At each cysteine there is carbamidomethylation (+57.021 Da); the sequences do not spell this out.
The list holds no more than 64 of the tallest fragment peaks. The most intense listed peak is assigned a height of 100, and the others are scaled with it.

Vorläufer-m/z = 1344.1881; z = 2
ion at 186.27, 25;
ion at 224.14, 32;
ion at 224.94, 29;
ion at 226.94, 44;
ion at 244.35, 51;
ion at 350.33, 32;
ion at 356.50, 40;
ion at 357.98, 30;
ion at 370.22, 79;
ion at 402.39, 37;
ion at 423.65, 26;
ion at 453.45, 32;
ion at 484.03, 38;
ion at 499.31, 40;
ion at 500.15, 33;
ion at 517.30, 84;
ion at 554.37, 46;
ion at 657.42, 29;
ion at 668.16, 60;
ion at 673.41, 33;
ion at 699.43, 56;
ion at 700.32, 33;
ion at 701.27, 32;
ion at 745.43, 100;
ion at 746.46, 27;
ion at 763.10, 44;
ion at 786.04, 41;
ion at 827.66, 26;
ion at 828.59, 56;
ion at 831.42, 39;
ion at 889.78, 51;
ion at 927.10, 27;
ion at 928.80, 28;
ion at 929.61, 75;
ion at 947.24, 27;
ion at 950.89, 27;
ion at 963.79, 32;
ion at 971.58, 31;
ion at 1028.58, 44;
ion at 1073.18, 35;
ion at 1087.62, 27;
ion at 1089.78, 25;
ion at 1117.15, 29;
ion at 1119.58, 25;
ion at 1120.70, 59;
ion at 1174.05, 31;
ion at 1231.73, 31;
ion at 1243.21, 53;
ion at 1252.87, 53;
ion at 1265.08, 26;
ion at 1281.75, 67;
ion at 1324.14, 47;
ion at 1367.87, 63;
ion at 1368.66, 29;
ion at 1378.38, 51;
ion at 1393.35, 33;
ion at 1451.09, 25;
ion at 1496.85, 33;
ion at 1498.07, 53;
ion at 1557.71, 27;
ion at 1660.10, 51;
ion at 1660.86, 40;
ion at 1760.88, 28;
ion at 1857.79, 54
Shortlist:
1) ALPSGQFEVVYESPELIEPNPFPK | 0.90
Modifications: none
Molecular formula: C126H187N27O38
Calculated monoisotopic mass: 2686.3530 Da
Mass error: +3.2 ppm
Matched intensity: 22%
Bond coverage: 9 of 23
Residues the ladder does not order: A1-Q6, F7-E8, S13-I17, P19-F22, P23-K24
Peak assignments: 244.35: y(2), 554.37: b(6), 699.43: y(6), 700.32: y(6) M+1, 828.59: y(7), 929.61: b(9), 1028.58: b(10), 1367.87: y(12), 1496.85: y(13), 1660.10: y(14), 1857.79: y(16)

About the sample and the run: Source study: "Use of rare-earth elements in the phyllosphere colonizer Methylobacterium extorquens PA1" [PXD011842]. Sample source (organism): Methylorubrum extorquens PA1. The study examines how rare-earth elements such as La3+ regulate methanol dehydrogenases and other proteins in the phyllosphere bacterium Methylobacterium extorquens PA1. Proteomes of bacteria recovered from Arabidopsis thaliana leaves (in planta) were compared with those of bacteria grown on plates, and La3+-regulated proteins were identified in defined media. Sample conditions: strain: PA1; material: bacterial cells; setting: in planta (Arabidopsis thaliana phyllosphere). Proteolysis was carried out with trypsin. Acquisition: HCD on Orbitrap Fusion. Fragments were measured at unit resolution, so match them within 0.5 m/z.